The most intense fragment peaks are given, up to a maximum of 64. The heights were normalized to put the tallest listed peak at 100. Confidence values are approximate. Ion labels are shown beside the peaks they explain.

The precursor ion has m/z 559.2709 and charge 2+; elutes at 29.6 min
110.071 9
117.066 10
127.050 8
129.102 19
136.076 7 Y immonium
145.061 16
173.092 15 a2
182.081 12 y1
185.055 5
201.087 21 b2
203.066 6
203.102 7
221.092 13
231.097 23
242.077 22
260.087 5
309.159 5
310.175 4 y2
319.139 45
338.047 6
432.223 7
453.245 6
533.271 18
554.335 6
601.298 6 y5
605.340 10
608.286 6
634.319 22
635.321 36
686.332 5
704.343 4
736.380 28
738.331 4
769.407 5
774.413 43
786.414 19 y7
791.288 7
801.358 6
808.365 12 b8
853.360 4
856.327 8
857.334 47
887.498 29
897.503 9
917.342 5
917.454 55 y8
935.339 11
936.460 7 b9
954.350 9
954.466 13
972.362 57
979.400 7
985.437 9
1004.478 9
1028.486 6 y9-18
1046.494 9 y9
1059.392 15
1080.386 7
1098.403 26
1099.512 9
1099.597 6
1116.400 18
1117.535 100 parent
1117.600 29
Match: AEMGKGSFKY
Confidence: firm
Mods: none; Monoisotopic mass: 1116.5274 Da; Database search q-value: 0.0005; Residues whose order the peaks leave open: G4-K5, G6-F8

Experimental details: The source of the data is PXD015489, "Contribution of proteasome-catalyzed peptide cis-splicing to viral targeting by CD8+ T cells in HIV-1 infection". The sample was prepared from Homo sapiens. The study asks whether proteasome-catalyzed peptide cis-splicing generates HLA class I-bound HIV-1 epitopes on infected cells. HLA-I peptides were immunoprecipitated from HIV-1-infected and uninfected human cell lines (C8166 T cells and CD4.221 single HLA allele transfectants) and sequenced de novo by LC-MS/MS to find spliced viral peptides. Take into account that no protease digestion was applied to these peptides. What were the spectra measured on? Orbitrap Fusion Lumos.